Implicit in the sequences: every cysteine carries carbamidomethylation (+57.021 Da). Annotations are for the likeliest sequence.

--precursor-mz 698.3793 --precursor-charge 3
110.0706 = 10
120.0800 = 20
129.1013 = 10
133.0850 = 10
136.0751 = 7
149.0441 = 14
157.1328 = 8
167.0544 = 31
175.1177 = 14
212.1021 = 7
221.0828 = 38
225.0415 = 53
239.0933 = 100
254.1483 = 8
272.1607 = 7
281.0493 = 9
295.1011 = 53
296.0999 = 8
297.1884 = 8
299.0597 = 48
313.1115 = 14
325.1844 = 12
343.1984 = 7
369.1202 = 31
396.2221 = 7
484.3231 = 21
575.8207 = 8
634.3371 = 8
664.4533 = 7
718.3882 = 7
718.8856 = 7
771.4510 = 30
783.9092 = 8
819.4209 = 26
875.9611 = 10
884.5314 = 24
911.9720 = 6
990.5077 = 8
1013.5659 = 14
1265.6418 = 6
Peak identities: 175.12: y1; 484.32: y4; 771.45: y7; 884.53: y8; 1013.57: y9; 575.82: y10++; 1265.64: y11; 718.39: y13++; 783.91: y14++; 819.42: y15++; 875.96: y16++; 990.51: y19++; 272.16: b3; 343.20: b4; 254.15: b3-H2O; 325.18: b4-H2O; 110.07: imm H; 718.89: y13++ isotope
Match: LGTALAMAVDHEIGMVPLVR - 99%
Chemical formula: C92H157N25O26S2
Precursor error: -0.6 ppm
Explained intensity: 31%
Cleavages seen: 13 of 19
Stretches of unproven order: G2-T3, A8-V9, G14-V16, P17-V19

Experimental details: Digestion enzyme: trypsin. Mass spectrometer used: Q Exactive HF-X.